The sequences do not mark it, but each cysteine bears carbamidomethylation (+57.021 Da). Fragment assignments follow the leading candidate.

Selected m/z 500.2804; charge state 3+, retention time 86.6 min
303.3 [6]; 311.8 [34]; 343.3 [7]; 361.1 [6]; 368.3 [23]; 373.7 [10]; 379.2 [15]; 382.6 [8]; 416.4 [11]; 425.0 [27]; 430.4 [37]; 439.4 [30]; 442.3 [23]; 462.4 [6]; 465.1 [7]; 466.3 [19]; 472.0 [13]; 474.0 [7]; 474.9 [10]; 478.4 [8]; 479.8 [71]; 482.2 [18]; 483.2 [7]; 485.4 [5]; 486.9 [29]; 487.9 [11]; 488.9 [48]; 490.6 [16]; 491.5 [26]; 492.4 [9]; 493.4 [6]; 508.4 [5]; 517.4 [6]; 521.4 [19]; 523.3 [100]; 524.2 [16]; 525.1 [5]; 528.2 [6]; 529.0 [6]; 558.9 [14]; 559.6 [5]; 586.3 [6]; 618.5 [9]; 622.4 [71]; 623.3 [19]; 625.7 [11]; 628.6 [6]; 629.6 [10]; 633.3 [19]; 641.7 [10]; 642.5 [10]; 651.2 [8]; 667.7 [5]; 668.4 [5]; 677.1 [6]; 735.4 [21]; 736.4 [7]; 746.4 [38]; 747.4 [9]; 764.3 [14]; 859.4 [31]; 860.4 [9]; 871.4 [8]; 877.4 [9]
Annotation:
| m/z | ion |
|---|---|
| 303.3 | y(3) |
| 311.8 | y(6)^2 |
| 368.3 | y(7)^2 |
| 373.7 | b(7)-H2O^2 |
| 382.6 | b(7)^2 |
| 425.0 | y(8)^2 |
| 430.4 | b(8)-H2O^2 |
| 439.4 | b(8)^2 |
| 466.3 | y(4) |
| 479.8 | b(9)-H2O^2 |
| 488.9 | b(9)^2 |
| 517.4 | b(10)^2 |
| 523.3 | y(5) |
| 618.5 | b(12)-H2O^2 |
| 622.4 | y(6) |
| 633.3 | b(6)-H2O |
| 651.2 | b(6) |
| 735.4 | y(7) |
| 736.4 | y(7) iso1 |
| 746.4 | b(7)-H2O |
| 747.4 | b(7)-H2O iso1 |
| 764.3 | b(7) |
| 859.4 | b(8)-H2O |
| 860.4 | b(8)-H2O iso1 |
| 877.4 | b(8) |
Match: ELDHGVLIVGYGVK
Estimated probability: 99%
Other contenders: none close
Elemental formula: C69H111N17O20
Precursor mass error: +0.2 ppm
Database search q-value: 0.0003

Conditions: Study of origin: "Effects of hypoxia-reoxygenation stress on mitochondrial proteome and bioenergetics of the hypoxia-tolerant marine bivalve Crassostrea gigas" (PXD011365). organism=Magallana gigas. The sample: material: gill mitochondria; extract: phosphoprotein-enriched mitochondrial proteins. Digested with trypsin. Fragmentation was done with CID. Low-resolution MS/MS; allow 0.5 m/z on fragment masses.